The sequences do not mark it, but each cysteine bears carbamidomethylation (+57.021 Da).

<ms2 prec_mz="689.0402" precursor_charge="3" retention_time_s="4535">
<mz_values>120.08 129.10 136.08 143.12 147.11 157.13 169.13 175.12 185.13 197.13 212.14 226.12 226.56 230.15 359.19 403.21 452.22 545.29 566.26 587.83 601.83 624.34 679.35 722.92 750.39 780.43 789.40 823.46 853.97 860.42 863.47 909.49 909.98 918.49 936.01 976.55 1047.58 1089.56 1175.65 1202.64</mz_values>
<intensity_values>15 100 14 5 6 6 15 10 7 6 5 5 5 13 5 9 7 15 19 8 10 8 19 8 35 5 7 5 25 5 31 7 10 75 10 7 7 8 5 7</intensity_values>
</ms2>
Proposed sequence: TKEFDRIQAILALNYGGR (good)
Modified residues: none
Precursor error: -6.2 ppm
Intensity explained: 64%
Observed mass: 2064.099 Da
Order taken from the database: T1-K2, R6-I7, Y15-G17
Ion assignments: 120.08 = imm F; 136.08 = imm Y; 157.13 = AI-CO internal; 175.12 = y1+; 185.13 = AI internal; 212.14 = b2-H2O+; 230.15 = b2+; 359.19 = b3+; 452.22 = y4+; 545.29 = b9++; 566.26 = y5+; 601.83 = b10++; 679.35 = y6+; 722.92 = y13++; 750.39 = y7+; 780.43 = y14++; 853.97 = y15++; 863.47 = y8+; 909.49 = y16-H2O++; 918.49 = y16++; 976.55 = y9+; 1047.58 = y10+; 1089.56 = b9+; 1175.65 = y11+; 1202.64 = b10+

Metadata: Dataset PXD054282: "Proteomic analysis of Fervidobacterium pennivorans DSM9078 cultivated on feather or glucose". Material from Fervidobacterium pennivorans DSM 9078 was analysed. Conditions of this sample: strain: DSM 9078; genome: CP003260. Enzyme: trypsin. Spectrometer: Orbitrap Exploris 480.